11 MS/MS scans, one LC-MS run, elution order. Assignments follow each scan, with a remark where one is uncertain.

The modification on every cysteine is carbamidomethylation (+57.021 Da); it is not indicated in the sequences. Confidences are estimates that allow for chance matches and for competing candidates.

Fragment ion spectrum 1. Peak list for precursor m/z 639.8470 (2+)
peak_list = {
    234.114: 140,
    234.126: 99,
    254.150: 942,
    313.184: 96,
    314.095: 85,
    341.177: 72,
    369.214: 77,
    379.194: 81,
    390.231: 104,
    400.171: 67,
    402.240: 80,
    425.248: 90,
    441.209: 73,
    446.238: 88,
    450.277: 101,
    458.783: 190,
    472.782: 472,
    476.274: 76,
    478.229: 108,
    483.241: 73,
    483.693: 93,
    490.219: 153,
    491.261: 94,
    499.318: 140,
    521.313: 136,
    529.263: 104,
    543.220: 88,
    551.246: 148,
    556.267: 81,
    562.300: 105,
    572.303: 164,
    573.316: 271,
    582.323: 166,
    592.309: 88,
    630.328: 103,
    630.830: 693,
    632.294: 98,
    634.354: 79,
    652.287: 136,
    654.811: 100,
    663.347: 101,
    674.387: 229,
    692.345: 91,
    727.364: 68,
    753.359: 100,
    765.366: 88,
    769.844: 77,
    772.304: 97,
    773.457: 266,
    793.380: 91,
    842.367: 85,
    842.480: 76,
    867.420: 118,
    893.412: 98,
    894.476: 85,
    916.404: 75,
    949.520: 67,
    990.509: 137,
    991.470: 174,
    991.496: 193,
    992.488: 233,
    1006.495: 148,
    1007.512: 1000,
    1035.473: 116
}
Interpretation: unknown
Neutral mass: 1277.679 Da

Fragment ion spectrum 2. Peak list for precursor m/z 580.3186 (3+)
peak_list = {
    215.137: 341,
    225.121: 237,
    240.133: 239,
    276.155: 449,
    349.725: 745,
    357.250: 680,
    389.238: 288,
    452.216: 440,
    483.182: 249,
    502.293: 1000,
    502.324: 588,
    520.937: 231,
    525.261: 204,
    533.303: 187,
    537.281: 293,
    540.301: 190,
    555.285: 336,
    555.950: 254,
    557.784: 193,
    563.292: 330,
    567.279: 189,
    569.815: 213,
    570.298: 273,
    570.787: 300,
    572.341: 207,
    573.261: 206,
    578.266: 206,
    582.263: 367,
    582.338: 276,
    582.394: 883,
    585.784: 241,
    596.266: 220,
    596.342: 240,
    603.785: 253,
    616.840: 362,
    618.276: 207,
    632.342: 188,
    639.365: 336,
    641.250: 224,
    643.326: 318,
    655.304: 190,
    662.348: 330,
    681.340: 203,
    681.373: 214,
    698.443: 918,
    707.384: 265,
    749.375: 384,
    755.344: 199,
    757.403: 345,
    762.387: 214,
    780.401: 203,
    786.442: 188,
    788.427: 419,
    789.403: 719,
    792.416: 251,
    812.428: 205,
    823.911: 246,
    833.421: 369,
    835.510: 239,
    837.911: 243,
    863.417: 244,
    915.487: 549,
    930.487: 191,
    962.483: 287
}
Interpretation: IQLVHSVVNSEETKR
Match confidence: medium, 80%
Neutral mass: 1737.934 Da
Matched peaks: y4 (533.30), y5 (662.35), y6 (749.38), y7 (863.42), y8 (962.48), y11(2+) (643.33), b7(2+) (389.24), b2-NH3 (225.12)

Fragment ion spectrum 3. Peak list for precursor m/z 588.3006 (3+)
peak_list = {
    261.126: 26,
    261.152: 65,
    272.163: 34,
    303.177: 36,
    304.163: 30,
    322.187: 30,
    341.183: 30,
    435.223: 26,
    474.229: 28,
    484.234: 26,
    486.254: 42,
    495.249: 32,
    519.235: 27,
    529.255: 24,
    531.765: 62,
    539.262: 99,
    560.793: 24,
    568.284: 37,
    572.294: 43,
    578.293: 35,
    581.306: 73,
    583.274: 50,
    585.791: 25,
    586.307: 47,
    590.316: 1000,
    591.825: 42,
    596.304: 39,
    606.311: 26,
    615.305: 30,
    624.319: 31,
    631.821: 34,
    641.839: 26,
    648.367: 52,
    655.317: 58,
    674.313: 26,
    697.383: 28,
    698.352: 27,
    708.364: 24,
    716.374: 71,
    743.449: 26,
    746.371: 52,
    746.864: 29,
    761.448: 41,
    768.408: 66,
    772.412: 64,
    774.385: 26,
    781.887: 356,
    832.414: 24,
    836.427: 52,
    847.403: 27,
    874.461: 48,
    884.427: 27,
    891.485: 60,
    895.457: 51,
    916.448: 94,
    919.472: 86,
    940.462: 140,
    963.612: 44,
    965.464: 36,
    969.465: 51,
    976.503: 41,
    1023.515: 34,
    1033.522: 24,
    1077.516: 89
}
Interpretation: no confident match
Neutral mass: 1761.880 Da

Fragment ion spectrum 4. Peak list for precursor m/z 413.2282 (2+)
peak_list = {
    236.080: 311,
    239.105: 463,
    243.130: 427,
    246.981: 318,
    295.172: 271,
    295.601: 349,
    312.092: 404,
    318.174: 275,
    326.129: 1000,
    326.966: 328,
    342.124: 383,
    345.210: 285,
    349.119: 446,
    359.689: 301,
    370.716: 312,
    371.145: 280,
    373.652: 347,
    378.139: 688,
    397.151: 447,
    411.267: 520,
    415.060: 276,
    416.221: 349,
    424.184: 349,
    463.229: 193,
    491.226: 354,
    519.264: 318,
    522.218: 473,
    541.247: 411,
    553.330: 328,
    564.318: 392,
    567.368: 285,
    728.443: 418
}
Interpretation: no peptide assigned
Neutral mass: 824.442 Da

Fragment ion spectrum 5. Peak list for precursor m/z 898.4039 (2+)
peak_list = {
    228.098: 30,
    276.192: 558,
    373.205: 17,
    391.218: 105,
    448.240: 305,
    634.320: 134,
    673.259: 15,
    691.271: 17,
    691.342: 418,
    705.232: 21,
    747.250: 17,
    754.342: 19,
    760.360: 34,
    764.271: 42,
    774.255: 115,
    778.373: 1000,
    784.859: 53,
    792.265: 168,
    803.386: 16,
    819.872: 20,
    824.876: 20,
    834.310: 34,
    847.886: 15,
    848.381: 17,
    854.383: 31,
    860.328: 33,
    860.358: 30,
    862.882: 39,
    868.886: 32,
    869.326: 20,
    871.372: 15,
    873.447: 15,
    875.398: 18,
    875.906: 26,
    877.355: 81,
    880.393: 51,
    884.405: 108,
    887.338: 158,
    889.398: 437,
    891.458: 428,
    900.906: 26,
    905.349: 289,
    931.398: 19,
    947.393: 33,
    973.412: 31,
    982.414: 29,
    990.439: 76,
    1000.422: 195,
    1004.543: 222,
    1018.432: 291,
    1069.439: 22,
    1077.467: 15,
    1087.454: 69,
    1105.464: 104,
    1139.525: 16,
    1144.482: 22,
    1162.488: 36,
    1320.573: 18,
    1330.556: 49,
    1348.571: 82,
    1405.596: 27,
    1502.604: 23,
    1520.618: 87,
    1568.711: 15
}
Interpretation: no peptide assigned
Neutral mass: 1794.793 Da

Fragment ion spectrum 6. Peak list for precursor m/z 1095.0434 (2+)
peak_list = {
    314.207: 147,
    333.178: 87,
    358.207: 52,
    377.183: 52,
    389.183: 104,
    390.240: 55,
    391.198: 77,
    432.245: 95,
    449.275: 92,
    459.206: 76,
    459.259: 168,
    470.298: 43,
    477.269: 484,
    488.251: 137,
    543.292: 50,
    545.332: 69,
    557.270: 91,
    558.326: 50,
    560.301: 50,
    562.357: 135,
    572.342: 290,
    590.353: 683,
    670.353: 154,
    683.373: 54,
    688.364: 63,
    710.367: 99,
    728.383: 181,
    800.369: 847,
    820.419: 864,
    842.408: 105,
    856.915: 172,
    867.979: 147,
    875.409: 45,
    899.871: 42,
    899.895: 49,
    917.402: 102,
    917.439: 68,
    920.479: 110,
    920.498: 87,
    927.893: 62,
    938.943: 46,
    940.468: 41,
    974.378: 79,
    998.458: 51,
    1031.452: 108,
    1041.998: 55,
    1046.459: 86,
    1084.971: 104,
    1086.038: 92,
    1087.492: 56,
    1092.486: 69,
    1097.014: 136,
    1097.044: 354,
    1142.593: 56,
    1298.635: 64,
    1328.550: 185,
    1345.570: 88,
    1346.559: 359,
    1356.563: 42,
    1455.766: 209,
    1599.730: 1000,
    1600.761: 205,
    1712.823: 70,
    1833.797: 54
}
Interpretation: none found
Neutral mass: 2188.072 Da

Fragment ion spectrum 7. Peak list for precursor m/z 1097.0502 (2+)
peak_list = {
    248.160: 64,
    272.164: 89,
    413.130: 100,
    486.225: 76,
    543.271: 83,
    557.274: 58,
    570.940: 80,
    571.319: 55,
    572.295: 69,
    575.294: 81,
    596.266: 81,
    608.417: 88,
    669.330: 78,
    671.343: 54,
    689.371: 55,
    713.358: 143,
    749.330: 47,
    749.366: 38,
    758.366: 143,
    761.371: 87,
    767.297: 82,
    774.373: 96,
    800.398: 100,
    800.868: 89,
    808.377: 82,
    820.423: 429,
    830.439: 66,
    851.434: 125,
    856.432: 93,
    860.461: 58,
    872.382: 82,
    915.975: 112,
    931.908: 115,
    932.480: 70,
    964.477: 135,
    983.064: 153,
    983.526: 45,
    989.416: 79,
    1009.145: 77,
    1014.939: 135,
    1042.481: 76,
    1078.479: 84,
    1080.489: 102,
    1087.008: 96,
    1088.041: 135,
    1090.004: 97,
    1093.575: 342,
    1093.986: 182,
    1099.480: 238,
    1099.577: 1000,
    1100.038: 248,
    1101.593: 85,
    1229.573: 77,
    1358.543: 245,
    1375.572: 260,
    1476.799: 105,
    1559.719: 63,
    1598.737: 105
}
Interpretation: no confident match
Neutral mass: 2192.086 Da

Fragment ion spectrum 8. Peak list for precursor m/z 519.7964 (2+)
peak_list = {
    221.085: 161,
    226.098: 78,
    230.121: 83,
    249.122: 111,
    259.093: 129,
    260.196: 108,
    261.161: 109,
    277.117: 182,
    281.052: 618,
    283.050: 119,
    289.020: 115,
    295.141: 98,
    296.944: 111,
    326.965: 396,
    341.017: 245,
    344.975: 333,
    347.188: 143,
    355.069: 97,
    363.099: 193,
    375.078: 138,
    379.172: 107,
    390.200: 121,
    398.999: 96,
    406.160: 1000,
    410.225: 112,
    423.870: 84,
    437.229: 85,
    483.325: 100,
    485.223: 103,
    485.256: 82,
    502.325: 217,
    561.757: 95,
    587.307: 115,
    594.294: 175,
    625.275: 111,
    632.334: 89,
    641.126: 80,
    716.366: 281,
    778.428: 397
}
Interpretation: FIFEELIK
Match confidence: low, 45%
Neutral mass: 1037.578 Da
Matched peaks: y2 (260.20), y4 (502.33), y6 (778.43), b2 (261.16)

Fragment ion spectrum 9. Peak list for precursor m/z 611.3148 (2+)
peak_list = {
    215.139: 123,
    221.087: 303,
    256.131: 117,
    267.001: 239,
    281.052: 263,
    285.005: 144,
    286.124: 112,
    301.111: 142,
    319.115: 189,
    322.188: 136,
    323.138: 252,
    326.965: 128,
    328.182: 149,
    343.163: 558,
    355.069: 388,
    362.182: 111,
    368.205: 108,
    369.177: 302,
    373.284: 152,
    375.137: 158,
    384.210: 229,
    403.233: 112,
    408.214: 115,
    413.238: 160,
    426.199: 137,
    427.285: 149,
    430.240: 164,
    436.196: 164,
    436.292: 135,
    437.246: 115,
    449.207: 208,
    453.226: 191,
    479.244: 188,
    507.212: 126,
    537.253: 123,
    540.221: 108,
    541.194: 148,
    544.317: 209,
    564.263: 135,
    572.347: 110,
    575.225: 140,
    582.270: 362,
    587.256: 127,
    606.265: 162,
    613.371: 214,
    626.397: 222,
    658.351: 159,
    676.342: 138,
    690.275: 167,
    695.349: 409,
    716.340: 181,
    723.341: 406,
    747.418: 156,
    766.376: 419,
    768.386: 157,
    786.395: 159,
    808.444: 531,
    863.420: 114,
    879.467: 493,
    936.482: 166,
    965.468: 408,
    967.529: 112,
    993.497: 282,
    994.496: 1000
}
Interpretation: LNDALLEMFR
Match confidence: fairly high, 90%
Formula: C54H88N14O16S
Share of listed intensity explained: 31%
Backbone bonds with an ion: 7 of 9
Neutral mass: 1220.615 Da
Residues whose order the peaks leave open: L1-N2, F9-R10
Matched peaks: y2 (322.19), y3 (453.23), y4 (582.27), y5 (695.35), y6 (808.44), y7 (879.47), y8 (994.50), b3 (343.16), y3-NH3 (436.20), y4-H2O (564.26), internal NDA (301.11), internal DALL (413.24)

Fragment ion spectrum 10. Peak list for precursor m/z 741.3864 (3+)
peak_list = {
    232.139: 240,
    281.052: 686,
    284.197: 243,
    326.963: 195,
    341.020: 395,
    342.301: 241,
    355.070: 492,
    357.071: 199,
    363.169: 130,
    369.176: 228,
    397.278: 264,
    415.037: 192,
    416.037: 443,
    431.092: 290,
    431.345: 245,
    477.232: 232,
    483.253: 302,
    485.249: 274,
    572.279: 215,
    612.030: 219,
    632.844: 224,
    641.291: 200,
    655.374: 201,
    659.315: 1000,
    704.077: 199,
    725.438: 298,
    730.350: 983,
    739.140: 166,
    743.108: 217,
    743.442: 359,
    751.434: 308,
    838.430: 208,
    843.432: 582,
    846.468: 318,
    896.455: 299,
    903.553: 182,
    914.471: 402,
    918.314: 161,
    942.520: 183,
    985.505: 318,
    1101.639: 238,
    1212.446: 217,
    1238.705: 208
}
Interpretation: unknown
Neutral mass: 2221.137 Da
Some peaks fit a peptide that may have been co-isolated: ALVIVEDTNAVLAALASSFYR [z=3] - b3 (284.20), b4 (397.28), y3 (485.25), y4 (572.28), y5 (659.32), y6 (730.35), y7 (843.43), y8 (914.47), y9 (985.51), b12 (1238.71)

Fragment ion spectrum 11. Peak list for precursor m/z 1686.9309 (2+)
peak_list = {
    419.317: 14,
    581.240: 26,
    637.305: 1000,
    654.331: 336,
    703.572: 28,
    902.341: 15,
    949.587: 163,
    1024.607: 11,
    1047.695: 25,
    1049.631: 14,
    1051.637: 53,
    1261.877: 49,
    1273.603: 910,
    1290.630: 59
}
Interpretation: unassigned
Neutral mass: 3371.847 Da

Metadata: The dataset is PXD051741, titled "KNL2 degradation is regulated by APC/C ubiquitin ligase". The sample originates from Arabidopsis thaliana. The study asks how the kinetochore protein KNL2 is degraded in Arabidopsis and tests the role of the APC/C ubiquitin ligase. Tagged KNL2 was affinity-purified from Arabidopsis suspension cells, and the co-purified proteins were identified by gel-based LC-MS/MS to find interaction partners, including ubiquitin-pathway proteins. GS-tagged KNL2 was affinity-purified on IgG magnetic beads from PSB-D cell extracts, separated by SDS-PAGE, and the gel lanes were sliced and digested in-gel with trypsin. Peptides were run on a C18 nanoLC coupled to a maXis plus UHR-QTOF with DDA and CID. The sample: extract: IgG bead affinity purification, in-gel tryptic digest. The peptides come from proteins digested with trypsin. These spectra were measured on maXis.